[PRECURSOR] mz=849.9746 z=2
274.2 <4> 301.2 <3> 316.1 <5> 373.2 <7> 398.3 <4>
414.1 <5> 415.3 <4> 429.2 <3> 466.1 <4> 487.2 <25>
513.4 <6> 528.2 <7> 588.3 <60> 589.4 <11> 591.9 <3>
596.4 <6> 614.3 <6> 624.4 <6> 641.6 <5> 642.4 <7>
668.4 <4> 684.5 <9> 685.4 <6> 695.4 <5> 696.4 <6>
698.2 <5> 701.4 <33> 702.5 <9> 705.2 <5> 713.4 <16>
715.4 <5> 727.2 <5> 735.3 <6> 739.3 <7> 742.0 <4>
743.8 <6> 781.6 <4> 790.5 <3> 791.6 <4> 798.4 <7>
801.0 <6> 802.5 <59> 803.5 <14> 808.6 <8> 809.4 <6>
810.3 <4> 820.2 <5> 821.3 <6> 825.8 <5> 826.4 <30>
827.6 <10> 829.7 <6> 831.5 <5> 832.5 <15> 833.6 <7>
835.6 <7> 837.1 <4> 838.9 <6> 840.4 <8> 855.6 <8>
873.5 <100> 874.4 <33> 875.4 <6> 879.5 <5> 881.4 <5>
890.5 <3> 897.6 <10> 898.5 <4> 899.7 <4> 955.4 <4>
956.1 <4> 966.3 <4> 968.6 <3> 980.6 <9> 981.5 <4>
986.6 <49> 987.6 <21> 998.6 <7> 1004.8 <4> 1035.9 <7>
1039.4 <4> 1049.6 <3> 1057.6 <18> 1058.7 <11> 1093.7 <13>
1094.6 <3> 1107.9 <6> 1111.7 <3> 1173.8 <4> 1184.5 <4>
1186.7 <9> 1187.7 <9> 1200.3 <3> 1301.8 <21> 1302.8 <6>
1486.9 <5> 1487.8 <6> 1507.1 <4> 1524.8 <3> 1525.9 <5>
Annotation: 274.2 is y_2, 373.2 is y_3, 487.2 is y_4, 588.3 is y_5, 701.4 is y_6, 802.5 is y_7, 873.5 is y_8, 986.6 is y_9, 1057.6 is y_10, 1186.7 is y_11, 1301.8 is y_12, 715.4 is y_13++, 1486.9 is y_14, 398.3 is b_4, 513.4 is b_5, 713.4 is b_7, 826.4 is b_8, 897.6 is b_9, 998.6 is b_10, 1111.7 is b_11, 1524.8 is b_15, 684.5 is y_6-NH3, 855.6 is y_8-H2O, 968.6 is y_9-H2O, 624.4 is b_6-H2O, 695.4 is b_7-H2O, 696.4 is b_7-NH3, 879.5 is b_9-H2O, 980.6 is b_10-H2O, 1093.7 is b_11-H2O, 614.3 is a_6, 798.4 is a_8, 589.4 is y_5 isotope, 702.5 is y_6 isotope, 803.5 is y_7 isotope, 827.6 is b_8 isotope, 874.4 is y_8 isotope, 898.5 is b_9 isotope, 987.6 is y_9 isotope, 1058.7 is y_10 isotope, 1302.8 is y_12 isotope, 1487.8 is y_14 isotope
ID: VLGQDEAIATITNVVR
Assignment confidence: very strong
Mods: none | Theoretical neutral mass: 1697.9312 Da | Precursor mass error: +2.0 ppm | Share of listed intensity explained: 69% | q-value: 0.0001 | Protein match: ATP-dependent Clp protease subunit, heat shock protein 78 (HSP78), putative (10C8.315, Q587G1) | Species: Trypanosoma brucei | Precursor neutral mass: 1697.935 Da | Order not shown by the fragments: V1-L2

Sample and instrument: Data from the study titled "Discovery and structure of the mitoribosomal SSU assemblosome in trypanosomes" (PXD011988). Organism(s): Trypanosoma brucei brucei TREU927. Experimental condition: strain: TREU927; material: affinity-purified mitoribosomal small subunit assembly intermediate. Digestion: trypsin. Spectra were acquired on LTQ Orbitrap Elite. Fragment masses are of low resolution, good to about 0.5 m/z.